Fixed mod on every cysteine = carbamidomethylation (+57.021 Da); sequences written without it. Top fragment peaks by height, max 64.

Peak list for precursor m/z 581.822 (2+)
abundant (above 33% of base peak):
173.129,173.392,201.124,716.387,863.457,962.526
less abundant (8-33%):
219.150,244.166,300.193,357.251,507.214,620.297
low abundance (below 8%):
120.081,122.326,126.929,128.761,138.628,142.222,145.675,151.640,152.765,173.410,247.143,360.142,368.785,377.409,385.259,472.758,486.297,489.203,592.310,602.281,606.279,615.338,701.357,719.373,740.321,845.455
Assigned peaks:
a2 173.129
y7 863.457
y8 962.526
b2 201.124
y6 716.387
y2 244.166
b3 300.193
internal FTEE 507.214
internal VF-CO 219.150
y3 357.251
imm. F 120.081
y5 615.338
internal TEE 360.142
y7-H2O 845.455
y8-H2O 2+ 472.758
y4 486.297
internal VF 247.143
Top candidate: SIVFTEELPK
Match probability: 99%
Mods: none; Chemical formula: C54H87N11O17; Calculated mass: 1161.6281 Da; Intensity explained: 79%; Cleavages seen: 7 of 9; Species: Ferrimicrobium acidiphilum; Measured neutral mass: 1161.629 Da; Peptide ends: one end was not made by the enzyme; Order not shown by the fragments: S1-I2, P9-K10

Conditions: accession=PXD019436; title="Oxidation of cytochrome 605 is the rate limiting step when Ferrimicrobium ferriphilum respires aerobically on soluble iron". Sample: Ferrimicrobium acidiphilum DSM 19497. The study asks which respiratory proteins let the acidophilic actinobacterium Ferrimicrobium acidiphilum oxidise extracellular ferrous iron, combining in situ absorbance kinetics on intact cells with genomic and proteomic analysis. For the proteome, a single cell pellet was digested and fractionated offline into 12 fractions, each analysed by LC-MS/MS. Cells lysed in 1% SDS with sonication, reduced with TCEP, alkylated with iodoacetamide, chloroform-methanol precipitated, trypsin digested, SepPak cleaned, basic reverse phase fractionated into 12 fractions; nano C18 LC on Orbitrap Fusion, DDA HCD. The sample: run type: fraction series; strain: DSM 19497; material: cells; fraction: basic reverse phase fraction 07. The proteins had been digested by trypsin. MS instrument: Orbitrap Fusion | fragmentation: HCD.